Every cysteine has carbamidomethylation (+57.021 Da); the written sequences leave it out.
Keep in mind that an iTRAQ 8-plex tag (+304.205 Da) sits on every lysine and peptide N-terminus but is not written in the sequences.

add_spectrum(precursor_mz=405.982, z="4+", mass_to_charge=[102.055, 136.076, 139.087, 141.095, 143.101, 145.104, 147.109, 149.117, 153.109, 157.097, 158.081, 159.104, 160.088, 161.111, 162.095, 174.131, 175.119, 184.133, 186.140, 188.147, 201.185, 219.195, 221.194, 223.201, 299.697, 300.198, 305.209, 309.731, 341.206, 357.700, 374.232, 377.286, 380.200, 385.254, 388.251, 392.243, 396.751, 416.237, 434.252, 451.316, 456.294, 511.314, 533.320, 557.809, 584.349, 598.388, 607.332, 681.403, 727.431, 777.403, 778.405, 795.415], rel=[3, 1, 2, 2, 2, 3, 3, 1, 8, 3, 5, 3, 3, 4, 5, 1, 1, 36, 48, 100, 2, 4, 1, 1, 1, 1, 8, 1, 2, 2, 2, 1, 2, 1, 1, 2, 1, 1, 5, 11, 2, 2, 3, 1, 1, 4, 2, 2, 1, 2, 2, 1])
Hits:
#1 SASGSTVEFK: 90%
Modified residues: only the fixed ones
Monoisotopic mass: 1619.8980 Da
Share of listed intensity explained: 9%
Backbone bonds with an ion: 6 of 9
From protein: Iron starvation induced protein (ISIP2A, B7FYL2)
Organism: Phaeodactylum tricornutum
Precursor neutral mass: 1619.899 Da
Residues the ladder does not order: A2-G4, S5-T6
Assignments: 451.32 y1, 598.39 y2, 299.70 y2^2, 727.43 y3, 392.24 b1, 607.33 b4, 795.42 b6, 777.40 b6-H2O, 102.06 immonium E

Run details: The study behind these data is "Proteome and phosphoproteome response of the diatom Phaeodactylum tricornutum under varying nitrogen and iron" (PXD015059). The analysed material came from Phaeodactylum tricornutum. Experimental condition: material: cells. Cleavage enzyme: trypsin. Instrument of acquisition: LTQ Orbitrap Velos.